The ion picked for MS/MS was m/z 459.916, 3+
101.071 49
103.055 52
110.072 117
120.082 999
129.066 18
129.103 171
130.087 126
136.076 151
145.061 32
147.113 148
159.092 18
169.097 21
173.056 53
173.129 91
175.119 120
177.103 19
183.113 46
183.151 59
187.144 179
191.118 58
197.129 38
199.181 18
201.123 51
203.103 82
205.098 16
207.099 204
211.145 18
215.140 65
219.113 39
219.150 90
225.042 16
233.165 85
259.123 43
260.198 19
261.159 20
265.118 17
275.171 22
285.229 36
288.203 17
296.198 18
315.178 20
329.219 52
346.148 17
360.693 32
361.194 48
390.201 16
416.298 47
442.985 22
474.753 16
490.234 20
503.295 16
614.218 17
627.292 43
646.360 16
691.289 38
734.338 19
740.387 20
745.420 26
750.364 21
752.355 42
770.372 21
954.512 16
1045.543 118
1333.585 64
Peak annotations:
ion	m/z
H immonium	110.072
F immonium	120.082
y1-H2O	129.103
y1-NH3	130.087
y1	147.113
a2	233.165
b2	261.159
y5 2+	346.148
y4-CH4SO	490.234
y5-CH4SO	627.292
y5	691.289
y8-CH4SO	954.512
Proposed sequence: IFVTLIHEM(ox)MK
Certainty: 50%
Competing matches: IFVTLIHEMM(ox)K - 35%
The site of the modification is ambiguous.
Neutral mass: 1376.726 Da

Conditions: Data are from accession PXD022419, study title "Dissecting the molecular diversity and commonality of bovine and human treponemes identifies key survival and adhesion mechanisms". Experimental condition: material: cell pellet. Protein cleavage by trypsin. The data come from Q Exactive.